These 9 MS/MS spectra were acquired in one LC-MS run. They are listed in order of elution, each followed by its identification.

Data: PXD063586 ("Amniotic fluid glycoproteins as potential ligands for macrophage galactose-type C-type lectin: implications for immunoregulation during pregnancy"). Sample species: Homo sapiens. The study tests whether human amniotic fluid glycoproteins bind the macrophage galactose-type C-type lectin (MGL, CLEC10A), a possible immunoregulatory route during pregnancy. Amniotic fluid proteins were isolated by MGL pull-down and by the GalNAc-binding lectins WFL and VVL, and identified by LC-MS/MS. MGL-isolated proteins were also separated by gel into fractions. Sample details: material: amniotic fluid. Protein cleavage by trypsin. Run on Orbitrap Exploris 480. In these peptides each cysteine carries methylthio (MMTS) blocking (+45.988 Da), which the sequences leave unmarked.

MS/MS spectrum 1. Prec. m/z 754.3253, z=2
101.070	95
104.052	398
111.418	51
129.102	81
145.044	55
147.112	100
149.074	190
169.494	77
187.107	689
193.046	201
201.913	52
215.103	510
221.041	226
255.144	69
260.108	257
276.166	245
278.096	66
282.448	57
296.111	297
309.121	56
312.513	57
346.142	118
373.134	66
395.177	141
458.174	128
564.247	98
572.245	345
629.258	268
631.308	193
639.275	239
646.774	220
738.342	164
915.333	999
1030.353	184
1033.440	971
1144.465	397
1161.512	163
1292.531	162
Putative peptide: DVMQGTDEHVVCK picked at isotope +1, probability 0.99
PTMs: only the fixed ones
Theoretical neutral mass: 1505.6313 Da
From protein: Immunoglobulin heavy constant mu (IGHM, P01871)
Neutral mass: 1506.636 Da (M+1 peak)
Annotation:
101.070	95	Q immonium
104.052	398	M immonium
111.418	51	n/a
129.102	81	y1-H2O
145.044	55	n/a
147.112	100	y1
149.074	190	n/a
169.494	77	n/a
187.107	689	a2
193.046	201	n/a
201.913	52	n/a
215.103	510	b2
221.041	226	n/a
255.144	69	n/a
260.108	257	MQ internal
276.166	245	n/a
278.096	66	y2-H2O
282.448	57	n/a
296.111	297	y2
309.121	56	n/a
312.513	57	n/a
346.142	118	b3
373.134	66	n/a
395.177	141	y3
458.174	128	n/a
564.247	98	n/a
572.245	345	y10-H2O++
629.258	268	n/a
631.308	193	y5
639.275	239	n/a
646.774	220	y11++
738.342	164	n/a
915.333	999	n/a
1030.353	184	n/a
1033.440	971	y9
1144.465	397	y10-NH3
1161.512	163	y10
1292.531	162	y11

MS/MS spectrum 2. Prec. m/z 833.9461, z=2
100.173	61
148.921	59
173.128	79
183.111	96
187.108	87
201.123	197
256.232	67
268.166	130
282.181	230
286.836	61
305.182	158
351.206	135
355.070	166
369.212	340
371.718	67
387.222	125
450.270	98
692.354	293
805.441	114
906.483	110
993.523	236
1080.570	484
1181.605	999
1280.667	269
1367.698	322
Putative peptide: VTVSVTSSTISSNVASK, probability 0.99
PTMs: none
Theoretical neutral mass: 1665.8785 Da
Precursor mass error: -0.5 ppm
From protein: Keratin, type II cytoskeletal 2 epidermal (KRT2, P35908)
Neutral mass: 1665.878 Da
Annotation:
100.173	61	n/a
148.921	59	n/a
173.128	79	a2
183.111	96	b2-H2O
187.108	87	VS internal
201.123	197	b2
256.232	67	n/a
268.166	130	n/a
282.181	230	b3-H2O
286.836	61	n/a
305.182	158	y3
351.206	135	n/a
355.070	166	n/a
369.212	340	b4-H2O
371.718	67	n/a
387.222	125	b4
450.270	98	n/a
692.354	293	y7
805.441	114	y8
906.483	110	y9
993.523	236	y10
1080.570	484	y11
1181.605	999	y12
1280.667	269	y13
1367.698	322	y14

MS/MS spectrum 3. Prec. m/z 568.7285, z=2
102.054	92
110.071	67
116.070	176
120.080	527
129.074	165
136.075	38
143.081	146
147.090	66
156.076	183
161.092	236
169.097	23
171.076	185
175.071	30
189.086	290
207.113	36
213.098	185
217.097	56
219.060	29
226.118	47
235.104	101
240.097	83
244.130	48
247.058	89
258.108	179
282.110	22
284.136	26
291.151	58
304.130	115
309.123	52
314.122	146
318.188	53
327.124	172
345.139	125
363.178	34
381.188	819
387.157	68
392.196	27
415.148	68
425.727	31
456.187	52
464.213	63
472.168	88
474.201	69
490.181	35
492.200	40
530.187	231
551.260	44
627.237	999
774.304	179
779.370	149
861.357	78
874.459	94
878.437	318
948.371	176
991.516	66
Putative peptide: STSSFPCPAGH, probability 0.99
PTMs: only the fixed ones
Theoretical neutral mass: 1135.4427 Da
Precursor mass error: -0.2 ppm
From protein: Galectin-3-binding protein (LGALS3BP, Q08380)
Neutral mass: 1135.442 Da
Annotation:
102.054	92	n/a
110.071	67	H immonium
116.070	176	n/a
120.080	527	F immonium
129.074	165	n/a
136.075	38	n/a
143.081	146	n/a
147.090	66	n/a
156.076	183	y1
161.092	236	a2
169.097	23	PA internal
171.076	185	b2-H2O
175.071	30	SS internal
189.086	290	b2
207.113	36	n/a
213.098	185	y2
217.097	56	n/a
219.060	29	PC-CO internal
226.118	47	PAG internal
235.104	101	n/a
240.097	83	n/a
244.130	48	n/a
247.058	89	PC internal
258.108	179	b3-H2O
282.110	22	n/a
284.136	26	y3
291.151	58	n/a
304.130	115	n/a
309.123	52	n/a
314.122	146	y6++
318.188	53	n/a
327.124	172	n/a
345.139	125	b4-H2O
363.178	34	y4-H2O
381.188	819	y4
387.157	68	n/a
392.196	27	n/a
415.148	68	PCPA internal
425.727	31	n/a
456.187	52	n/a
464.213	63	n/a
472.168	88	PCPAG internal
474.201	69	n/a
490.181	35	n/a
492.200	40	n/a
530.187	231	y5
551.260	44	n/a
627.237	999	y6
774.304	179	y7
779.370	149	n/a
861.357	78	n/a
874.459	94	n/a
878.437	318	n/a
948.371	176	y9
991.516	66	n/a

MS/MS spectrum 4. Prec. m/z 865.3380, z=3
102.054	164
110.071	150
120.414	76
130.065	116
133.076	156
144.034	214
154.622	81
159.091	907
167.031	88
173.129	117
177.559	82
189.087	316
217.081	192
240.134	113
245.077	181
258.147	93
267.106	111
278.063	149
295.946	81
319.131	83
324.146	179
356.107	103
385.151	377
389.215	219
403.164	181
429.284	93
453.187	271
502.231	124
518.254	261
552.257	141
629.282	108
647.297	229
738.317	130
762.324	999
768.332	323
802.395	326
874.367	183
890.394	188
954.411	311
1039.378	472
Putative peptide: DTWVEHWPEEDECQDEENQK picked at isotope +2, probability 0.99
PTMs: only the fixed ones
Theoretical neutral mass: 2590.9853 Da
From protein: Complement C3 (C3, P01024)
Neutral mass: 2592.992 Da (M+2 peak)
Annotation:
102.054	164	E immonium
110.071	150	H immonium
120.414	76	n/a
130.065	116	n/a
133.076	156	n/a
144.034	214	n/a
154.622	81	n/a
159.091	907	W immonium
167.031	88	n/a
173.129	117	n/a
177.559	82	n/a
189.087	316	a2
217.081	192	b2
240.134	113	n/a
245.077	181	ED internal
258.147	93	y2-NH3
267.106	111	n/a
278.063	149	CQ internal
295.946	81	n/a
319.131	83	n/a
324.146	179	HW internal
356.107	103	n/a
385.151	377	b3-H2O
389.215	219	y3
403.164	181	b3
429.284	93	n/a
453.187	271	EHW internal
502.231	124	b4
518.254	261	y4
552.257	141	WVEH internal
629.282	108	y5-H2O
647.297	229	y5
738.317	130	n/a
762.324	999	y6
768.332	323	b6
802.395	326	n/a
874.367	183	n/a
890.394	188	y7
954.411	311	b7
1039.378	472	y8

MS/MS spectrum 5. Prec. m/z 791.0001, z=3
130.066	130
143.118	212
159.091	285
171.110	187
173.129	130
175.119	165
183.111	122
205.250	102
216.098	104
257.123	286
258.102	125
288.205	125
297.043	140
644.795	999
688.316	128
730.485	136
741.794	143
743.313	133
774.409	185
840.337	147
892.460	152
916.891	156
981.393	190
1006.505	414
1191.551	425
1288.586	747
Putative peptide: GLM(ox)CANSQQSPPLCHDYELR picked at isotope +1, probability 0.90
PTMs: oxidation on M3
Theoretical neutral mass: 2368.9731 Da
From protein: Mucin-5B (MUC5B, Q9HC84)
Neutral mass: 2369.978 Da (M+1 peak)
Annotation:
130.066	130	n/a
143.118	212	a2
159.091	285	n/a
171.110	187	b2
173.129	130	n/a
175.119	165	y1
183.111	122	n/a
205.250	102	n/a
216.098	104	SQ internal
257.123	286	QQ internal
258.102	125	n/a
288.205	125	y2
297.043	140	n/a
644.795	999	y10++
688.316	128	y11++
730.485	136	n/a
741.794	143	n/a
743.313	133	n/a
774.409	185	n/a
840.337	147	n/a
892.460	152	n/a
916.891	156	y15++
981.393	190	y7
1006.505	414	n/a
1191.551	425	y9
1288.586	747	y10

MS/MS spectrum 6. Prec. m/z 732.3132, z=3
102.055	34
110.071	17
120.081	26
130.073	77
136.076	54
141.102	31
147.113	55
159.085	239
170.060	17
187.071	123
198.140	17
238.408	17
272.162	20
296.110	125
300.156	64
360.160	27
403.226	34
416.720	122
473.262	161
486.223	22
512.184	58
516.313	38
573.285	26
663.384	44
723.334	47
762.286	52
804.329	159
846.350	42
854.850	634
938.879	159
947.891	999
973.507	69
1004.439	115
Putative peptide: DAIWTERPFNSDSYSECK picked at isotope +1, probability 0.90
PTMs: only the fixed ones
Theoretical neutral mass: 2192.9143 Da
From protein: Target of Nesh-SH3 (ABI3BP, Q7Z7G0)
Neutral mass: 2193.918 Da (M+1 peak)
Annotation:
102.055	34	E immonium
110.071	17	n/a
120.081	26	F immonium
130.073	77	n/a
136.076	54	Y immonium
141.102	31	n/a
147.113	55	y1
159.085	239	n/a
170.060	17	n/a
187.071	123	b2
198.140	17	n/a
238.408	17	n/a
272.162	20	a3
296.110	125	y2
300.156	64	b3
360.160	27	n/a
403.226	34	n/a
416.720	122	n/a
473.262	161	n/a
486.223	22	n/a
512.184	58	y4
516.313	38	n/a
573.285	26	n/a
663.384	44	n/a
723.334	47	n/a
762.286	52	y6
804.329	159	y13++
846.350	42	y14-NH3++
854.850	634	y14++
938.879	159	y15-H2O++
947.891	999	y15++
973.507	69	n/a
1004.439	115	y16++

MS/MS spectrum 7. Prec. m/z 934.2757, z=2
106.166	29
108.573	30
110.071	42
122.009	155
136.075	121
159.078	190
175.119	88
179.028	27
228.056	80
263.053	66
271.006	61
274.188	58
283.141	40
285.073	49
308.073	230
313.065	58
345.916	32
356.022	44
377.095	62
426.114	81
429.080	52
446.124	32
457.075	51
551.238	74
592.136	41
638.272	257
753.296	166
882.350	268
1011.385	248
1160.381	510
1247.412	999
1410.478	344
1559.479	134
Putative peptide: TGCCYSCEEDSCQVR picked at isotope +1, probability 0.99
PTMs: only the fixed ones
Theoretical neutral mass: 1865.5349 Da
From protein: Mucin-5B (MUC5B, Q9HC84)
Neutral mass: 1866.537 Da (M+1 peak)
Annotation:
106.166	29	n/a
108.573	30	n/a
110.071	42	n/a
122.009	155	n/a
136.075	121	Y immonium
159.078	190	b2
175.119	88	y1
179.028	27	n/a
228.056	80	n/a
263.053	66	n/a
271.006	61	n/a
274.188	58	y2
283.141	40	n/a
285.073	49	CY-CO internal
308.073	230	b3
313.065	58	CY internal
345.916	32	n/a
356.022	44	GCC internal
377.095	62	n/a
426.114	81	n/a
429.080	52	n/a
446.124	32	n/a
457.075	51	b4
551.238	74	y4
592.136	41	n/a
638.272	257	y5
753.296	166	y6
882.350	268	y7
1011.385	248	y8
1160.381	510	y9
1247.412	999	y10
1410.478	344	y11
1559.479	134	y12

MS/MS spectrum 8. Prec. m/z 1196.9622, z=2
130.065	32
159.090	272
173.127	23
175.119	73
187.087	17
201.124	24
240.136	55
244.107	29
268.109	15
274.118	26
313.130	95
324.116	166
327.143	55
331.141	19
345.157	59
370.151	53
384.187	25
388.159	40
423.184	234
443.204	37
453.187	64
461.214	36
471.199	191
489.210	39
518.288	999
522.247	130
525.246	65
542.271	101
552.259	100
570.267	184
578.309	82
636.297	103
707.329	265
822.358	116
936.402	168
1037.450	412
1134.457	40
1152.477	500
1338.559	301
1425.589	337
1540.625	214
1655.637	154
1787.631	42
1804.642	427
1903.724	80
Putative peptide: GSWGTVCDDSWDTNDANVVCR picked at isotope +1, probability 0.99
PTMs: only the fixed ones
Theoretical neutral mass: 2390.9024 Da
From protein: Scavenger receptor cysteine-rich domain-containing protein DMBT1 (DMBT1, Q9UGM3)
Neutral mass: 2391.910 Da (M+1 peak)
Annotation:
130.065	32	n/a
159.090	272	W immonium
173.127	23	TV-CO internal
175.119	73	y1
187.087	17	n/a
201.124	24	TV internal
240.136	55	n/a
244.107	29	WG internal
268.109	15	n/a
274.118	26	SW internal
313.130	95	b3-H2O
324.116	166	y2
327.143	55	WGT-H2O internal
331.141	19	b3
345.157	59	WGT internal
370.151	53	b4-H2O
384.187	25	n/a
388.159	40	b4
423.184	234	y3
443.204	37	n/a
453.187	64	n/a
461.214	36	a5
471.199	191	b5-H2O
489.210	39	b5
518.288	999	n/a
522.247	130	y4
525.246	65	n/a
542.271	101	n/a
552.259	100	n/a
570.267	184	b6-H2O
578.309	82	n/a
636.297	103	y5
707.329	265	y6
822.358	116	y7
936.402	168	y8
1037.450	412	y9
1134.457	40	y10-H2O
1152.477	500	y10
1338.559	301	y11
1425.589	337	y12
1540.625	214	y13
1655.637	154	y14
1787.631	42	y15-NH3
1804.642	427	y15
1903.724	80	y16

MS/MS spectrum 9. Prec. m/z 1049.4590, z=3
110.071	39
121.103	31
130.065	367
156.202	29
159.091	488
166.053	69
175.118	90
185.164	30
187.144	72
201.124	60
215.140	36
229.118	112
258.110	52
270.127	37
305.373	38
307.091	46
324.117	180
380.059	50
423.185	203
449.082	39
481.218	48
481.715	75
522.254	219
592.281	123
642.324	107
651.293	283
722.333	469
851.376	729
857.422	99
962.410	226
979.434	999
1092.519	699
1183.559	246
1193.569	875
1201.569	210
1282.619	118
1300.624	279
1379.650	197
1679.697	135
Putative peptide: VEIYHGGTWGTVCDDSWTIQEAEVVCR picked at isotope +1, probability 0.99
PTMs: only the fixed ones
Theoretical neutral mass: 3144.3449 Da
From protein: Scavenger receptor cysteine-rich domain-containing protein DMBT1 (DMBT1, Q9UGM3)
Neutral mass: 3145.355 Da (M+1 peak)
Annotation:
110.071	39	H immonium
121.103	31	n/a
130.065	367	n/a
156.202	29	n/a
159.091	488	W immonium
166.053	69	n/a
175.118	90	y1
185.164	30	n/a
187.144	72	TI-CO internal
201.124	60	a2
215.140	36	TI internal
229.118	112	b2
258.110	52	QE internal
270.127	37	n/a
305.373	38	n/a
307.091	46	y2-NH3
324.117	180	y2
380.059	50	CDD internal
423.185	203	y3
449.082	39	n/a
481.218	48	y8-H2O++
481.715	75	n/a
522.254	219	y4
592.281	123	b11-H2O++
642.324	107	b5
651.293	283	y5
722.333	469	y6
851.376	729	y7
857.422	99	b8
962.410	226	y8-NH3
979.434	999	y8
1092.519	699	y9
1183.559	246	b11-H2O
1193.569	875	y10
1201.569	210	b11
1282.619	118	b12-H2O
1300.624	279	b12
1379.650	197	y11
1679.697	135	b15